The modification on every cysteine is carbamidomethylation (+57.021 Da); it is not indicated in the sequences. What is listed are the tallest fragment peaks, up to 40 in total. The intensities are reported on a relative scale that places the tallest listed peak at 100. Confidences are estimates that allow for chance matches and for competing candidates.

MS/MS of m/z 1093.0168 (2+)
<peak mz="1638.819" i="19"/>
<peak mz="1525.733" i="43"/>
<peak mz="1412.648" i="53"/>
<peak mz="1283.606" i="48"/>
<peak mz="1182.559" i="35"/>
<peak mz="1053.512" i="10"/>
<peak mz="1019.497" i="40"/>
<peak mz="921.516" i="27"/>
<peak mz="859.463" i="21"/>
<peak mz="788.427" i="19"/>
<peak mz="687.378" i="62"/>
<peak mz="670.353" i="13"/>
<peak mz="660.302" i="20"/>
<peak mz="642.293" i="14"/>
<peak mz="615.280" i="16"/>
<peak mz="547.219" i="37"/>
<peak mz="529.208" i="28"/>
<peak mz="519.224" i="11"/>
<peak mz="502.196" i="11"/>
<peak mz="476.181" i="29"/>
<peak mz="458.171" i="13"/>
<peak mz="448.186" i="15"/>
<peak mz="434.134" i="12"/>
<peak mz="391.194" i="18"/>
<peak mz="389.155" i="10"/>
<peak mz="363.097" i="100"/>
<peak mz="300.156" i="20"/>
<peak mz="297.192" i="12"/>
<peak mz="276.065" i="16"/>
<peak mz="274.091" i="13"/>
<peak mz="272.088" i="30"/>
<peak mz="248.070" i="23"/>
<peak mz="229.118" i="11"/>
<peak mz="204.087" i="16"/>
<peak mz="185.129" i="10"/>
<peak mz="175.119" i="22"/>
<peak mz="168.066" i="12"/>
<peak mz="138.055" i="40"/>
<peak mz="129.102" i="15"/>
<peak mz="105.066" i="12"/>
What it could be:
* SCDLALLETYCATPAKSER: 99%
Modifications: only the fixed ones | Elemental formula: C91H149N25O33S2 | Calculated monoisotopic mass: 2184.0191 Da | Precursor mass error: -0.0 ppm | Explained intensity: 76% | Protein match: Insulin-like growth factor 2 (IGF2, P01344) | Protein positions: 74-92 | Taxon: Homo sapiens | Precursor neutral mass: 2184.019 Da | Order not shown by the fragments: S1-C2, P14-K16, S17-E18
Ions assigned: 175.12 -> y1; 185.13 -> int. LA; 229.12 -> int. DL; 248.07 -> b2; 276.07 -> int. CD; 297.19 -> int. PAK; 300.16 -> int. DLA; 363.10 -> b3; 391.19 -> y3; 448.19 -> a4; 458.17 -> b4-18; 476.18 -> b4; 519.22 -> a5; 529.21 -> b5-18; 547.22 -> b5; 660.30 -> b6; 670.35 -> y6-17; 687.38 -> y6; 788.43 -> y7; 859.46 -> y8; 1019.50 -> y9; 1182.56 -> y10; 1283.61 -> y11; 1412.65 -> y12; 1525.73 -> y13; 1638.82 -> y14

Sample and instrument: Organism of origin: Homo sapiens. Experimental condition: strain: normal human dermal fibroblasts (primary); material: cell culture supernatant (secreted proteins); treatment: untreated control; method: label-free DDA, Q Exactive. Digested with trypsin. The technique used to fragment the peptides was HCD.